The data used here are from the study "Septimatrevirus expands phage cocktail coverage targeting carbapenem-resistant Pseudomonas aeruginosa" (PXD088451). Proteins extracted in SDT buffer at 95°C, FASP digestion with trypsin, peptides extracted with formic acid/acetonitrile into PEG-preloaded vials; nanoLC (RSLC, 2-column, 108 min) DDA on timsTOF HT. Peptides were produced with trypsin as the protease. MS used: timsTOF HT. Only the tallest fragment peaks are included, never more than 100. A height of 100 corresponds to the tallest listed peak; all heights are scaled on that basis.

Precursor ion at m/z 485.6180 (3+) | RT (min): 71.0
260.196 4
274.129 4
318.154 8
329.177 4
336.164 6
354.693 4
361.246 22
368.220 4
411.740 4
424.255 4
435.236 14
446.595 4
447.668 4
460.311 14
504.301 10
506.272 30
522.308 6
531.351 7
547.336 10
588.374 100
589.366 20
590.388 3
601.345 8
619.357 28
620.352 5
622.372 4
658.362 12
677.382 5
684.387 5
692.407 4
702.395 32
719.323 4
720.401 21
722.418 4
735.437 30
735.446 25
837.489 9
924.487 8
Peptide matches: {"TPHVALTFGAVTLK": "99%"}
Elemental formula: C68H111N17O18 | Calculated mass: 1453.8293 Da | Mass error: +2.0 ppm | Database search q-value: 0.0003 | Stretches of unproven order: T1-H3, L13-K14
Annotation: 260.20 y2 +LK; 361.25 y3 +T; 460.31 y4 +V; 531.35 y5 +A; 588.37 y6 +G; 735.44 y7 +F; 368.22 y7^2+; 336.16 b3 +TPH; 435.24 b4 +V; 506.27 b5 +A; 619.36 b6 +L; 720.40 b7 +T; 924.49 b9 +FG; 620.35 y12-NH3^2+; 318.15 b3-H2O; 601.35 b6-H2O; 702.40 b7-H2O; 692.41 a7